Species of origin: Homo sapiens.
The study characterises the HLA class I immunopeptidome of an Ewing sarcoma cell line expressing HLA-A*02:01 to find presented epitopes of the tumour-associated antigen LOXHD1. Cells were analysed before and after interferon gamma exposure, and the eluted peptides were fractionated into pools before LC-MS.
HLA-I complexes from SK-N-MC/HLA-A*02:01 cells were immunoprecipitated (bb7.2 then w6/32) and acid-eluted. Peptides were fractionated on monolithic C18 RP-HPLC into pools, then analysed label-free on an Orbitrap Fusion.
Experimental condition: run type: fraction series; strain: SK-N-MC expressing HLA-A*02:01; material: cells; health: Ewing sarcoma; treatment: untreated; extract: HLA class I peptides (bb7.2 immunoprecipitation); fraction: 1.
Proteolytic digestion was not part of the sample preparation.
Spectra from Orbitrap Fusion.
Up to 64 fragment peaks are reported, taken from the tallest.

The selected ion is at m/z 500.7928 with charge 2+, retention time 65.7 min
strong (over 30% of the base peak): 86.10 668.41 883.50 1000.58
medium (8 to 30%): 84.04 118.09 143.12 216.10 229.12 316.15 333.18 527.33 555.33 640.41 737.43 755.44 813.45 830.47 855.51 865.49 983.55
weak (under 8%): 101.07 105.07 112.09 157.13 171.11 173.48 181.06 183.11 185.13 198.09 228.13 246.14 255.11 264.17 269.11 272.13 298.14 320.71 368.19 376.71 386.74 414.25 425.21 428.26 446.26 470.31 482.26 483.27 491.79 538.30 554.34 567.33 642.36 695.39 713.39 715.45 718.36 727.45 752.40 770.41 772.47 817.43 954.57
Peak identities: 86.10 (immonium L/I); 101.07 (immonium Q); 112.09 (immonium R-NH3); 118.09 (y1); 143.12 (a2); 171.11 (b2); 198.09 (int. SQ-H2O); 216.10 (int. SQ); 228.13 (y2-H2O); 229.12 (y2-NH3); 246.14 (y2); 272.13 (int. DR); 316.15 (y3-NH3); 333.18 (y3); 425.21 (b4-NH3); 446.26 (y4); 470.31 (int. RIIS); 491.79 (precursor-H2O++); 527.33 (a5); 538.30 (b5-NH3); 555.33 (b5); 640.41 (a6); 668.41 (b6); 715.45 (y6); 727.45 (a7); 737.43 (b7-H2O); 755.44 (b7); 813.45 (y7-NH3); 830.47 (y7); 855.51 (a8); 865.49 (b8-H2O); 883.50 (b8); 1000.58 (precursor)
Peptide: GIDRIISQV (0.99)
PTMs: none; Molecular formula: C43H77N13O14; Theoretical neutral mass: 999.5713 Da; Precursor mass error: -0.2 ppm; Cleavages seen: 6 of 8; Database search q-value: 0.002; Protein: Biorientation of chromosomes in cell division protein 1-like 1 (BOD1L1, Q8NFC6); Position in protein: 130-138; Measured neutral mass: 999.571 Da; Residues the ladder does not order: G1-I2, R4-I5